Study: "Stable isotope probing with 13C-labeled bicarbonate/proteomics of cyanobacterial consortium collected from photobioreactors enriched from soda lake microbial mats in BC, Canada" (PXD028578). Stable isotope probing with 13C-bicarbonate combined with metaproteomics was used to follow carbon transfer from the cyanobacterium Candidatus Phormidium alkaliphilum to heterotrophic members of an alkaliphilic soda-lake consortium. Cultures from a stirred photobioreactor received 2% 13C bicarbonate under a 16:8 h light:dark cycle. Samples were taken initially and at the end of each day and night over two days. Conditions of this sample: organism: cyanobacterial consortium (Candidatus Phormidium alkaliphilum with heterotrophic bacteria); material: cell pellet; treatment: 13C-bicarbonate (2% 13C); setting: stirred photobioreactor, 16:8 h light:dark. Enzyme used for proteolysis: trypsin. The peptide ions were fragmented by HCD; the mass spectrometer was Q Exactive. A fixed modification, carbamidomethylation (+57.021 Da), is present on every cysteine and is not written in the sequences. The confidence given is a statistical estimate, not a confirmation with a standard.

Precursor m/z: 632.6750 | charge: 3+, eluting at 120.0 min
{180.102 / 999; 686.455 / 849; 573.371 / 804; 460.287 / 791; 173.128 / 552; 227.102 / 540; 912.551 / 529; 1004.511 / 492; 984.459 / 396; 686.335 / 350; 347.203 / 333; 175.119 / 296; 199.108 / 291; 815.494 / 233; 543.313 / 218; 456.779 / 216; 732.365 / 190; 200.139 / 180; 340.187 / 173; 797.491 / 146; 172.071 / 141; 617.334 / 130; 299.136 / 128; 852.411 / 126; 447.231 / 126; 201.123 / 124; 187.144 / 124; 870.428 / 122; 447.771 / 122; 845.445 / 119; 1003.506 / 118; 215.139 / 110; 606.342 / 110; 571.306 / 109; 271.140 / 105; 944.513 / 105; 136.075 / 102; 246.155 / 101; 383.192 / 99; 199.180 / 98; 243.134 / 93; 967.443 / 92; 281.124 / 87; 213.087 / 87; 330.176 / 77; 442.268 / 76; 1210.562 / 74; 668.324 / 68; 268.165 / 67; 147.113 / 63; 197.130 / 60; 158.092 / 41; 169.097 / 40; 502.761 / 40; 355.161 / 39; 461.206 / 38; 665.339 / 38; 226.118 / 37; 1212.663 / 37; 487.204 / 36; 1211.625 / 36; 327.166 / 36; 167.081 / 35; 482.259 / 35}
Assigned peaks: {"175.119": "y1 +R", "246.155": "y2 +A", "347.203": "y3 +T", "460.287": "y4 +L", "573.371": "y5 +I", "686.455": "y6 +L", "815.494": "y7 +E", "912.551": "y8 +P", "456.779": "y8++", "200.139": "b2 +AK", "442.268": "b4 +LE", "571.306": "b5 +E", "686.335": "b6 +D", "870.428": "b8 +PS", "984.459": "b9 +N", "1210.562": "b11 +PE", "158.092": "y1-NH3", "330.176": "y3-NH3", "797.491": "y7-H2O", "447.771": "y8-H2O++", "668.324": "b6-H2O", "383.192": "b7-H2O++", "852.411": "b8-H2O", "967.443": "b9-NH3", "543.313": "a5", "187.144": "LT-CO internal", "197.130": "LT-H2O internal", "199.108": "PE-CO internal", "213.087": "DP internal", "215.139": "LT internal", "227.102": "PE internal", "243.134": "LE internal", "281.124": "PSN-H2O internal", "299.136": "PSN internal", "340.187": "PEL internal", "487.204": "LEED internal"}
Rank 1: AKLEEDPSNPELILTAR, firm, 99%
Modified residues: none
Molecular formula: C82H138N22O29
Calculated monoisotopic mass: 1895.0000 Da
Share of listed intensity explained: 67%
Residues whose order the peaks leave open: A1-K2, L3-E4, P7-S8